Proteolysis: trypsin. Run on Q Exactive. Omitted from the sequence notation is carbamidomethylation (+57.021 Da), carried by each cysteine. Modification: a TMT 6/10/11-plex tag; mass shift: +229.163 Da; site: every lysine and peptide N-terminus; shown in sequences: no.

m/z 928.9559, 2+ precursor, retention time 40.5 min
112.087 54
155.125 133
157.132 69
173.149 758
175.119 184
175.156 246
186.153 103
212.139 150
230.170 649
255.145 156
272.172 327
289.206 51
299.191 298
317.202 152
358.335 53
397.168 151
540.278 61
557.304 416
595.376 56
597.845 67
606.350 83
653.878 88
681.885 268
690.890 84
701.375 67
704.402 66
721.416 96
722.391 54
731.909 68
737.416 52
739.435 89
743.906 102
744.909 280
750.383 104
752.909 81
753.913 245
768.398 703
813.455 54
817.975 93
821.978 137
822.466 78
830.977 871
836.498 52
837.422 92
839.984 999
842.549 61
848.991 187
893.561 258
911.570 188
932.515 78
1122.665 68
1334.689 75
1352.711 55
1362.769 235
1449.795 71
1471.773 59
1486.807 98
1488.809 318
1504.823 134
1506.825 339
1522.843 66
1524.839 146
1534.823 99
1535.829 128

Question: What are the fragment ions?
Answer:
y1 +R: 175.119
y2 +P: 272.172
y5 +PST: 557.304
y7 +PN: 768.398
b1 +S[Phospho]: 397.168
y2-NH3: 255.145
y5-NH3: 540.278
y7-H2O: 750.383
y8-H3PO4: 837.422
y9-H3PO4²⁺: 597.845
y11-H3PO4: 1362.769
y11-H3PO4²⁺: 681.885
imm. R-NH3: 112.087
whole tag: 230.170

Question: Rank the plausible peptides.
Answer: S[Phospho]PAKS[Phospho]PNPSTPR [0.95]

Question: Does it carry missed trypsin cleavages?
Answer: After K4; 1 in total.

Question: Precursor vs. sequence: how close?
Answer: The calculated m/z comes out at 928.9573, for an error of -1.5 ppm.

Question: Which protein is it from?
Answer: Ribosomal L1 domain-containing protein 1 (RSL1D1, O76021), residues 392 to 403.